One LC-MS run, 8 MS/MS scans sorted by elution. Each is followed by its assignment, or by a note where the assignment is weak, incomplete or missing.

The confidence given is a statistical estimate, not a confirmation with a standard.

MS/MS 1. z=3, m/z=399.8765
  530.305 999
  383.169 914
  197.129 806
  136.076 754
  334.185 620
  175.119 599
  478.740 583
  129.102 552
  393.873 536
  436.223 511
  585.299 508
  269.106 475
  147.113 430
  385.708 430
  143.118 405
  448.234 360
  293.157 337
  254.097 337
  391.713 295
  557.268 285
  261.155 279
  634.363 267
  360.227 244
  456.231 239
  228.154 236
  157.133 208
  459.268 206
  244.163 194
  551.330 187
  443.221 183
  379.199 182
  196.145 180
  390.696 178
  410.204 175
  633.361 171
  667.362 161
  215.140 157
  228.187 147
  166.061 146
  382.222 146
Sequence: QIADK(cam)HC(cam)IR, probability 75%
Assignments: y(1) (175.12), y(5) 2+ (385.71), prec-H2O 3+ (393.87), b(4)-H2O (410.20), y(6) 2+ (443.22), y(3) (448.23), y(7) 2+ (478.74)

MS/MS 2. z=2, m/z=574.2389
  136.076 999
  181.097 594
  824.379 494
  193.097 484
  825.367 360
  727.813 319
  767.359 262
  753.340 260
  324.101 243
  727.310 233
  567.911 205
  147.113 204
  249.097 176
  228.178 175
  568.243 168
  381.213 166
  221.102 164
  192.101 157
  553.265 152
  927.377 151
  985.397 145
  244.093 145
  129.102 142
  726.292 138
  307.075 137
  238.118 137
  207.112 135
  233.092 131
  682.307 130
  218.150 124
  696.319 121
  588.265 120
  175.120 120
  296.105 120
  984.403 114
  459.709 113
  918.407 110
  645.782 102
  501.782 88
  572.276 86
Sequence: YC(cam)AAED(cam)YAK, probability 65%; alternatively YC(cam)AAE(cam)DYAK, probability 10%
The fragments leave the site open.
Assignments, assuming the first: y(1)-H2O (129.10), Imm-Y (136.08), y(1) (147.11), y(2) (218.15), a(2) (296.11), b(2) (324.10), y(3) (381.21), y(4) (553.27), y(5) (682.31), y(6) (753.34), y(7) (824.38), y(8) (984.40)

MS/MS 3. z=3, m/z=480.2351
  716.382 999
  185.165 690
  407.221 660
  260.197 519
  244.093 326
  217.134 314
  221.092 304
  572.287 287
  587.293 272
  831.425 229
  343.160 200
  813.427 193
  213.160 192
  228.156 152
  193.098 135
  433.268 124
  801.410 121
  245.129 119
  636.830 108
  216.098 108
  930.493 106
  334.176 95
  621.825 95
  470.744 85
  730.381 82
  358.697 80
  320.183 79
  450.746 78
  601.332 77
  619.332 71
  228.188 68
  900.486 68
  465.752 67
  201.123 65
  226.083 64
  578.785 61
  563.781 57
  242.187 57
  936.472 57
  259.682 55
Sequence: no confident match

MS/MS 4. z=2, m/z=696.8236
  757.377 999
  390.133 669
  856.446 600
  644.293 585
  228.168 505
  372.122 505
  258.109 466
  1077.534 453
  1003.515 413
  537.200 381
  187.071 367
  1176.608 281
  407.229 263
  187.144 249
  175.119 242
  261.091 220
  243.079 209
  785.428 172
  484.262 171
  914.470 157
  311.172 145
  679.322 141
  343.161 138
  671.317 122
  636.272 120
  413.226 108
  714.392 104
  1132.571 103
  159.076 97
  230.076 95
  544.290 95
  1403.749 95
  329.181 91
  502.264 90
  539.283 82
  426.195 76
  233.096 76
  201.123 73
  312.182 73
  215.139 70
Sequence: (fo)-MTEFVLC(cam)ATHR, probability 85%
Modified residues: formylation on the N-terminus and carbamidomethylation on C7
Molecular formula: C59H93N17O18S2
Error: +0.0 ppm
Bonds covered: 9 of 10
Protein match: Kallikrein-1E2 (KLK1E2, Q6H321)
Species: Equus caballus
Order not shown by the fragments: M1-T2
Assignments: y(1) (175.12), a(2) (233.10), b(2)-H2O (243.08), b(2) (261.09), y(2) (312.18), b(3)-H2O (372.12), b(3) (390.13), y(3) (413.23), y(4) (484.26), y(8) 2+ (502.26), b(4) (537.20), b(5) (636.27), y(5) (644.29), y(6) (757.38), y(7) (856.45), y(8) (1003.52)

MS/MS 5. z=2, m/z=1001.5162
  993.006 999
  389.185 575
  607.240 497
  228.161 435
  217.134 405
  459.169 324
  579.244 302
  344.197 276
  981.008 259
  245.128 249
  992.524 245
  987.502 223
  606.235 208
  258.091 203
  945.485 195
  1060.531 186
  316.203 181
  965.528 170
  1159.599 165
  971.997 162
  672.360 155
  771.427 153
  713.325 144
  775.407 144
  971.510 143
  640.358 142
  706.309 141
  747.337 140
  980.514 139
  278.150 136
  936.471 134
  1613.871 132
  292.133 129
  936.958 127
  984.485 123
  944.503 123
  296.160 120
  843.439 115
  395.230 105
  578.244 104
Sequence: YGLGPQNIVSLIDKDPC(cam)L, probability 80%
Assignments: y(2) (292.13), y(3) (389.19), b(7)-NH3 (713.33), y(6) (747.34), b(8) (843.44), prec-H2O 2+ (992.52), prec-NH3 2+ (993.01), y(9) (1060.53), y(10) (1159.60), b(15) (1613.87)

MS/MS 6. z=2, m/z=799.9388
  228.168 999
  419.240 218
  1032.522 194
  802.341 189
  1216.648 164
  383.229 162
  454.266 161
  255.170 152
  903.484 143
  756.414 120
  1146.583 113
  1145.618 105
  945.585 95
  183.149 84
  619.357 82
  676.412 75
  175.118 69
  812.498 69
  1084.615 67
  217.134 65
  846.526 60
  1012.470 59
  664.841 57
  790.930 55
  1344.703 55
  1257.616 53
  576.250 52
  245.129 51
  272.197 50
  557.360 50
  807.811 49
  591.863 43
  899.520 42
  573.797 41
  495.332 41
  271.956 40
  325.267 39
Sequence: (fo)-ILQALEFHTVPFR, probability 85%
Modified residues: formylation on the N-terminus
Molecular formula: C76H115N19O19
Error: +0.9 ppm
Bonds covered: 9 of 12
Protein match: Galectin-3-binding protein (LGALS3BP, A0A3Q2I8H8)
Species: Equus caballus
Order not shown by the fragments: I1-L2, T9-V10, P11-F12
Assignments: y(1) (175.12), int. PF-CO (217.13), int. PF (245.13), b(2) (255.17), b(3) (383.23), y(3) (419.24), b(4) (454.27), y(5) (619.36), y(6) (756.41), prec-H2O 2+ (790.93), y(7) (903.48), y(8) (1032.52), y(9) (1145.62), y(10) (1216.65), y(11) (1344.70)

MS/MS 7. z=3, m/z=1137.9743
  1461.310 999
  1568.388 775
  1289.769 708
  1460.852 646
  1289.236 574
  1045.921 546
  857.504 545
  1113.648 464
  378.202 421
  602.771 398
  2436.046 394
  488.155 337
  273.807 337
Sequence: YLTLEDVAELVRPSPLTLSTVQKWLLAAGAR at M+1, probability 60%
Assignments: b(3) (378.20), y(8) (857.50), y(10) (1113.65), y(24) 2+ (1289.24)

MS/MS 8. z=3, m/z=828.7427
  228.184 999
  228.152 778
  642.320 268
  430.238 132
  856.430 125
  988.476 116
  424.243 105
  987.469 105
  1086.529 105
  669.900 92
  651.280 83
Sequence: FPWAM(ox)EGATYILVMVDPDAPSR at M+2, probability 45%; alternatively FPW(ox)AMEGATYILVMVDPDAPSR at M+2, probability 10%
The fragments leave the site open.
Assignments, assuming the first: y(4) (430.24), y(6) (642.32), y(8) (856.43), y(9) (987.47), y(9) iso1 (988.48), y(10) (1086.53)

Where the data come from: This sample is of Equus caballus origin. Ejaculates separated into seminal plasma and sperm pellet; proteins digested and analysed by Vanquish nanoLC with Orbitrap Exploris 240 in DDA mode; Sequest HT search against horse UniProt proteome, 1% FDR. Sample conditions: material: seminal plasma. Proteolytic enzyme: trypsin. The experiment used HCD for fragmentation.